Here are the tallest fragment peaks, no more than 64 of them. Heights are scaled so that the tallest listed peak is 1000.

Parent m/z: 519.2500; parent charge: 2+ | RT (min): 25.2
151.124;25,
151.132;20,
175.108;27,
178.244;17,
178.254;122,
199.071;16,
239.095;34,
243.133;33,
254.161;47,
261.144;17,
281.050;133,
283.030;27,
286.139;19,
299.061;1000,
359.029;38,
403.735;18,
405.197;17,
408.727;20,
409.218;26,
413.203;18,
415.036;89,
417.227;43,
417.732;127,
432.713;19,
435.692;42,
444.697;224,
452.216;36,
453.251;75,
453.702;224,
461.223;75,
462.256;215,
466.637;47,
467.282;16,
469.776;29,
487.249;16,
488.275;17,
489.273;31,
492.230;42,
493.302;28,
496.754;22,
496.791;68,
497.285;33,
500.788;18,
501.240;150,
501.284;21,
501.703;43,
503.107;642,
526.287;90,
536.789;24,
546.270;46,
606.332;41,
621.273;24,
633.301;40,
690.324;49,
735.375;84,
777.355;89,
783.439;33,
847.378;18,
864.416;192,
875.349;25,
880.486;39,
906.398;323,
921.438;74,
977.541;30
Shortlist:
1) RIM[Oxidation]ESGSEL | high, 99%
Modifications: oxidation on M3; Bonds covered: 6 of 8; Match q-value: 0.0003; Measured neutral mass: 1036.485 Da; Residues the ladder does not order: R1-M3
Peak labels: 243.133 [y2-H2O+] | 261.144 [y2+] | 405.197 [y4+] | 417.227 [b3+] | 444.697 [b8-H2O++] | 453.702 [b8++] | 487.249 [precursor-CH4SO++] | 492.230 [y5+] | 546.270 [b4+] | 621.273 [y6+] | 633.301 [b5+] | 690.324 [b6+] | 777.355 [b7+] | 906.398 [b8+]

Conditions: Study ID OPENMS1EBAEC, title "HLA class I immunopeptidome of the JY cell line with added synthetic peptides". The sample was prepared from Homo sapiens. Conditions of this sample: strain: JY cell line. Enzyme field: none; sample not digested. Fragmented using CID.